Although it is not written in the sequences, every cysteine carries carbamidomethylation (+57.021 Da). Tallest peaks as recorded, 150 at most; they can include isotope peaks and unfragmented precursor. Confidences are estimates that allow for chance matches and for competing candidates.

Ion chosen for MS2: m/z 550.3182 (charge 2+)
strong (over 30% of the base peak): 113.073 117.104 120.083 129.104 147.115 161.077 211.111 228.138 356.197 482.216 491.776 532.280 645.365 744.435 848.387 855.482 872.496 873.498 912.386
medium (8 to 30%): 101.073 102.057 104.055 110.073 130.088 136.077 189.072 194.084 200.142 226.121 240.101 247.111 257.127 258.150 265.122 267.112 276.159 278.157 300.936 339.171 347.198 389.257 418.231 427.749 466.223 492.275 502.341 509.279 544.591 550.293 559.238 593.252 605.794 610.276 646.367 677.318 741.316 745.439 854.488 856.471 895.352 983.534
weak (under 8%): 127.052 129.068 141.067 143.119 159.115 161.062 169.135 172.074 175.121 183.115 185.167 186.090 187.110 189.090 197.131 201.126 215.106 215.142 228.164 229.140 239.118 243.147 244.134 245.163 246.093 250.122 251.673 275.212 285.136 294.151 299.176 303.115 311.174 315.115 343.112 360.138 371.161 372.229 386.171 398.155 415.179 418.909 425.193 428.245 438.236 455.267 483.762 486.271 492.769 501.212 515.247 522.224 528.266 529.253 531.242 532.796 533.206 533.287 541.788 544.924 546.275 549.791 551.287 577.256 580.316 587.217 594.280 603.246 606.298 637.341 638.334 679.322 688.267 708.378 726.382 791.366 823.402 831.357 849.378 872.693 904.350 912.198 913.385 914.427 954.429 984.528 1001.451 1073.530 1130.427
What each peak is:
147.115	y1 +K
276.159	y2 +E
347.198	y3 +A
418.231	y4 +A
532.280	y5 +N
645.365	y6 +L
744.435	y7 +V
872.496	y8 +Q
228.138	b2 +VQ
356.197	b3 +Q
455.267	b4 +V
129.104	y1-H2O
130.088	y1-NH3
258.150	y2-H2O
854.488	y8-H2O
427.749	y8-H2O(2+)
983.534	y9-NH3
491.776	y9-H2O(2+)
211.111	b2-NH3
339.171	b3-NH3
438.236	b4-NH3
200.142	a2
257.127	internal NAA
299.176	internal LNA
386.171	internal NAAE
101.073	immonium Q
102.057	immonium E
229.140	b2+i
492.275	y9-H2O(2+)+i
533.287	y5+i
646.367	y6+i
745.439	y7+i
873.498	y8+i
Candidates, best first:
#1 VQQVLNAAEK (confident)
Calculated monoisotopic mass: 1098.6033 Da | Bonds covered: 8 of 9 | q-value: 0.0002 | From protein: Ribonuclease J (rnj, A0A4R9CHE4) | Location: 235-244 | Species: Carnobacterium divergens | Observed mass: 1098.622 Da
Another precursor seems to contribute: GMGNMQGM[Oxidation]MK/2 at m/z 550.73, with b2 189.072, b3 246.093, y2 278.157, b4 360.138, y3 425.193, y4 482.216, y5 610.276, y6 741.316, y8 912.386

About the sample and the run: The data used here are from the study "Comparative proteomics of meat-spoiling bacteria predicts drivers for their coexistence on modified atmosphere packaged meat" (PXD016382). Experimental condition: material: bacterial cells; medium: meat simulation medium; time: exponential growth phase. Proteins were digested with trypsin. Mass spectrometer: Q Exactive HF-X. Fragmentation method: HCD.